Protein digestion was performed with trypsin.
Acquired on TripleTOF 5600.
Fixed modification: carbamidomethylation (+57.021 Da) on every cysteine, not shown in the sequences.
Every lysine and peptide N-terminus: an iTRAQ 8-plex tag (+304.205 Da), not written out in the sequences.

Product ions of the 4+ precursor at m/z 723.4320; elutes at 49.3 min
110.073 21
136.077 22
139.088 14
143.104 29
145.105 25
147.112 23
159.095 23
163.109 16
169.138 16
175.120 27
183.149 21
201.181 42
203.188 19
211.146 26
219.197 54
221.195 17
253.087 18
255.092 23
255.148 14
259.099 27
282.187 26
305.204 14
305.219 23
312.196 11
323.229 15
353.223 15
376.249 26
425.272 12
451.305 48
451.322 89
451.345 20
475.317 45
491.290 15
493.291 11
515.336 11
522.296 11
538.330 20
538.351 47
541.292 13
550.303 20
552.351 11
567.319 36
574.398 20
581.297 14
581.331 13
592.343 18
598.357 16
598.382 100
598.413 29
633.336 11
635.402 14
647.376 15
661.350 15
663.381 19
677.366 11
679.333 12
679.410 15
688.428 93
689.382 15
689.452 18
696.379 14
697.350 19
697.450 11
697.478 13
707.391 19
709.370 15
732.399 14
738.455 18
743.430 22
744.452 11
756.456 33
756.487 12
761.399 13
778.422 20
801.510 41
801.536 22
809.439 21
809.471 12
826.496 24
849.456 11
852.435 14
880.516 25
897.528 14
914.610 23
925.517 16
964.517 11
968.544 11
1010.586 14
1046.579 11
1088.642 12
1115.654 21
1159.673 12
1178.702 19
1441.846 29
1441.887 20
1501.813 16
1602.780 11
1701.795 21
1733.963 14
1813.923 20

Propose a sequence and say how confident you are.
AVVNIISNPVNSTVPIAAEVFK
Probability correct: 0.99

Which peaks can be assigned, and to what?
451.322 y1; 598.382 y2; 697.450 y3; 826.496 y4; 897.528 y5; 1178.702 y8; 376.249 b1; 475.317 b2; 688.428 b4; 801.510 b5; 914.610 b6; 1115.654 b8; 809.471 y4-NH3; 880.516 y5-NH3; 581.331 int(PIAAEV)

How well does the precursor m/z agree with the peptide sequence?
The computed m/z is 723.4270; the error is therefore +6.9 ppm.

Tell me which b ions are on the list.
b1, b2, b4, b5, b6 and b8.